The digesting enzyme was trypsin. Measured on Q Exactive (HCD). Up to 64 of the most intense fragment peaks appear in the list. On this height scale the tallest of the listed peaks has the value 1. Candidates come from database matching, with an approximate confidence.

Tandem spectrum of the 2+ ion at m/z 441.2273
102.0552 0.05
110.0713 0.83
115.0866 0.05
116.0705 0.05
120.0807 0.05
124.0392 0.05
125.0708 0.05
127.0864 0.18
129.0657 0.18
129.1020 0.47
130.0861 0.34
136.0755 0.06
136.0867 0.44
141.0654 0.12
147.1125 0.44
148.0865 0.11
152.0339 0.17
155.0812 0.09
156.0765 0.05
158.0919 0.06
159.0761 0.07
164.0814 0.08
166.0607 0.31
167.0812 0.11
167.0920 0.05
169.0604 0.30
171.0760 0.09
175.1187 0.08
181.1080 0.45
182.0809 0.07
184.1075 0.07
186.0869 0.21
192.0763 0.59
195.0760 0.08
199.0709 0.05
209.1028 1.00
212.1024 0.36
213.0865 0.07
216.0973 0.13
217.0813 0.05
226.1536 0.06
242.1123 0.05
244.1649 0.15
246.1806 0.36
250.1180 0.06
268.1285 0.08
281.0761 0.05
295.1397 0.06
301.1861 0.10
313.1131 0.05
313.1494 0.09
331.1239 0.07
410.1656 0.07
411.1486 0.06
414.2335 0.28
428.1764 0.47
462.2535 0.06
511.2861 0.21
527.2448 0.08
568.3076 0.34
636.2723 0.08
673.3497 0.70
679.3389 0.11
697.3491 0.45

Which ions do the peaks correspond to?
y1 = 147.1125, y2 = 246.1806, y4 = 462.2535, y6 = 673.3497, b2 = 209.1028, b6 = 636.2723, y1-H2O = 129.1020, y1-NH3 = 130.0861, a2 = 181.1080, PNT-H2O internal = 295.1397, NTD-H2O internal = 313.1131, PNT internal = 313.1494, NTD internal = 331.1239, PNTD internal = 428.1764, PNTDV internal = 527.2448, imm(H) = 110.0713

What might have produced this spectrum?
AHPNTDVK (0.95)

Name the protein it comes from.
Bm14022 (Bm14022, A0A1P6BMR6), residues 6 to 13.

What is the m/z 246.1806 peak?
The peak at m/z 246.1806 comes from y2, that is, the last 2 residues (VK), charge 1+.